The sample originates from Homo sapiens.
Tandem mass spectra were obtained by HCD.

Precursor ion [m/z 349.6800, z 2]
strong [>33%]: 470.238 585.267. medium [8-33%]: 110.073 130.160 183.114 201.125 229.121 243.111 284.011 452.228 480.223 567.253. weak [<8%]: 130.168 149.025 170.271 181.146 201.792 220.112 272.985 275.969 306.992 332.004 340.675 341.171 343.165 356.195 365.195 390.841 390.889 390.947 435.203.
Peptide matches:
* LDNLHS 90%
Modified residues: none; Precursor error: +8.5 ppm; Backbone bonds with an ion: 4 of 5; Source protein: Aspartyl aminopeptidase (DNPEP, Q9ULA0); Stretches of unproven order: H5-S6
Assigned peaks: y2 = 243.111; y3 = 356.195; y4 = 470.238; y5 = 585.267; b2 = 229.121; b3 = 343.165; y4-18 = 452.228; y5-18 = 567.253; a2 = 201.125; precursor-18(2+) = 340.675; precursor-17(2+) = 341.171; internal NLH = 365.195; internal DNLH = 480.223; immonium H = 110.073